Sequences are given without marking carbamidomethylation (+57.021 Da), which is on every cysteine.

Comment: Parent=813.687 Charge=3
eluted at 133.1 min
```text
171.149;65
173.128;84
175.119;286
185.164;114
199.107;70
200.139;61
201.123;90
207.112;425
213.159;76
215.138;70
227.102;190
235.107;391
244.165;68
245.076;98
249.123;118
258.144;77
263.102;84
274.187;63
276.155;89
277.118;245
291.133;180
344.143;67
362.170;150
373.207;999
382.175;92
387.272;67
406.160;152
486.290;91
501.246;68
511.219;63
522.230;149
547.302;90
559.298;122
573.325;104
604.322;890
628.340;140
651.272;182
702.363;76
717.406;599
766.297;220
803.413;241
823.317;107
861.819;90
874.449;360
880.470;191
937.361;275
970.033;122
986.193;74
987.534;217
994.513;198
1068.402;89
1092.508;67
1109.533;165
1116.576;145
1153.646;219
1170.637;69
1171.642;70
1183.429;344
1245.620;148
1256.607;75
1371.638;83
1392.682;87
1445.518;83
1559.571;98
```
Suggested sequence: RYSDEN(deam)GNMDFDNYIGCLVR (prob. 99%)
Mods: deamidation on N6
Calculated monoisotopic mass: 2438.0267 Da
Share of listed intensity explained: 48%
Backbone bonds with an ion: 16 of 19
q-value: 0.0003
Neutral mass: 2438.039 Da
Stretches of unproven order: R1-D4
Peak labels: 175.119 y1, 274.187 y2, 387.272 y3, 547.302 y4, 604.322 y5, 717.406 y6, 880.470 y7, 994.513 y8, 1109.533 y9, 1256.607 y10, 1371.638 y11, 522.230 b4, 651.272 b5, 766.297 b6, 823.317 b7, 937.361 b8, 1068.402 b9, 1183.429 b10, 1445.518 b12, 1559.571 b13, 861.819 b14^2, 1092.508 y9-NH3, 185.164 int. LV-CO, 213.159 int. LV, 235.107 int. DF-CO, 245.076 int. DE, 263.102 int. DF

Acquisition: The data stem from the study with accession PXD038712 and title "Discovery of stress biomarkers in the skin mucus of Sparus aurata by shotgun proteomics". Sample from Sparus aurata. Experimental condition: material: skin mucus; treatment: hypoxia. Cleavage enzyme: trypsin. Mass spectrometer used: Q Exactive.